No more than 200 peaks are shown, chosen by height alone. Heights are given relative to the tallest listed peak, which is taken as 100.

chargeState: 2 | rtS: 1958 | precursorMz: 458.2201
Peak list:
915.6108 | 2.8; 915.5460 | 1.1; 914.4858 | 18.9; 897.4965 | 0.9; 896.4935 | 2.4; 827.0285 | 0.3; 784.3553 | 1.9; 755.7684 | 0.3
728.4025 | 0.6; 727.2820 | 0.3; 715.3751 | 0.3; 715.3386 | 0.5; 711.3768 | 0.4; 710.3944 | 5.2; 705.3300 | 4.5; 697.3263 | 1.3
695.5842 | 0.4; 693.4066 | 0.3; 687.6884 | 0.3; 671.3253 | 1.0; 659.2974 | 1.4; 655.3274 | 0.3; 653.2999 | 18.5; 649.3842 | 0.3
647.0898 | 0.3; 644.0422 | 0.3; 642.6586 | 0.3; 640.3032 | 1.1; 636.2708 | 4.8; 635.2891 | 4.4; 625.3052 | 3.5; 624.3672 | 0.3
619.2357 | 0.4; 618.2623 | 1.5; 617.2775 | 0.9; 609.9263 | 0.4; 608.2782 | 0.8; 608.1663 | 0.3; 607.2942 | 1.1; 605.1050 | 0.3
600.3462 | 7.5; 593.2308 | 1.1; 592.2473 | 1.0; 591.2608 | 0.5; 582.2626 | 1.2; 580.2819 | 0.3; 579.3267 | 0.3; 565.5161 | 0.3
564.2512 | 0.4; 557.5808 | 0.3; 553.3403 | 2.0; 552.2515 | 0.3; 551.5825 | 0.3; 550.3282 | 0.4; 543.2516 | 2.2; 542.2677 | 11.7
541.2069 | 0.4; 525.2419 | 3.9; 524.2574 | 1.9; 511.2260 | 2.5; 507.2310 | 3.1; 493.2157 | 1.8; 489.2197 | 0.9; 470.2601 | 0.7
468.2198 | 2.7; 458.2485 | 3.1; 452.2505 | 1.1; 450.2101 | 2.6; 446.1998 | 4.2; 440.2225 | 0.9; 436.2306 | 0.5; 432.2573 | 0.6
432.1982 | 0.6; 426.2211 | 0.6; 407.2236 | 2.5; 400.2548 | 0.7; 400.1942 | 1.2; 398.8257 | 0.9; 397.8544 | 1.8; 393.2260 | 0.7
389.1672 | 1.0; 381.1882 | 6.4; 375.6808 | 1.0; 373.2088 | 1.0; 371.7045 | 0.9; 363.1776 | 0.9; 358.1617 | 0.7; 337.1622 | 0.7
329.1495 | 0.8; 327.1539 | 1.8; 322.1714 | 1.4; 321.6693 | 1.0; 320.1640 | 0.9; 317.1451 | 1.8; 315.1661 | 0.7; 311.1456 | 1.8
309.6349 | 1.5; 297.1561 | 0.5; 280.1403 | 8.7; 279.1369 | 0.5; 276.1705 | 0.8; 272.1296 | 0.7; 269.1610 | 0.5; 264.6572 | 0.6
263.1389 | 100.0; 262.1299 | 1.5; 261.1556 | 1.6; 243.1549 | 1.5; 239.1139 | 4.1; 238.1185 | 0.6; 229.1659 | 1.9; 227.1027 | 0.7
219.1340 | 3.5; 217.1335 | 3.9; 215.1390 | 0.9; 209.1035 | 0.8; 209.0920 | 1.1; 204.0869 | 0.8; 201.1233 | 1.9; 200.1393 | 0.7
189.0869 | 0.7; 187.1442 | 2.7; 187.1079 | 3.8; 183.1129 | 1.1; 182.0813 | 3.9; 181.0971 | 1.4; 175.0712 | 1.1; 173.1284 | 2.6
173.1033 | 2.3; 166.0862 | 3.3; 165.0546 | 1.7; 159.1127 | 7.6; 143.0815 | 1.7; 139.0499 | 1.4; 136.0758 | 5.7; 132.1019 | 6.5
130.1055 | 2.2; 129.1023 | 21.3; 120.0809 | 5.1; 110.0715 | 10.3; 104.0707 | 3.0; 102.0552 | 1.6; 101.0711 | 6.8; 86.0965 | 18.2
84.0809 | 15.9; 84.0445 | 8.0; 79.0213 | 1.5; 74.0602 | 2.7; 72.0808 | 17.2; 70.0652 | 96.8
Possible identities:
- AAHTSGQPF - 99%
Formula: C40H58N12O13 | Calculated monoisotopic mass: 914.4246 Da | Intensity explained: 53% | Bonds covered: 7 of 8 | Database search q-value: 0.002 | From protein: Sickle tail protein homolog (KIAA1217, Q5T5P2) | Position in protein: 855-863 | Taxon: Homo sapiens | Order not fixed by the main ion series: none
Identified fragments:
mz,ion
70.07,imm P
74.06,imm T
84.04,imm Q-NH3
101.07,imm Q
110.07,imm H
120.08,imm F
143.08,b2
166.09,y1
189.09,TS internal
209.10,AH internal
239.11,HT internal
262.13,b3-H2O
263.14,y2
280.14,b3
327.15,b7^2
363.18,b4-H2O
375.68,b8^2
381.19,b4
440.22,a5
450.21,b5-H2O
468.22,b5
507.23,b6-H2O
525.24,b6
625.31,a7
635.29,b7-H2O
636.27,b7-NH3
653.30,b7

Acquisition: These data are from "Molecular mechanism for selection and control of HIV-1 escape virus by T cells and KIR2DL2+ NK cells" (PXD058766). The study covers Homo sapiens and Human immunodeficiency virus 1. Protease digestion: not performed. Data were collected on Q Exactive HF.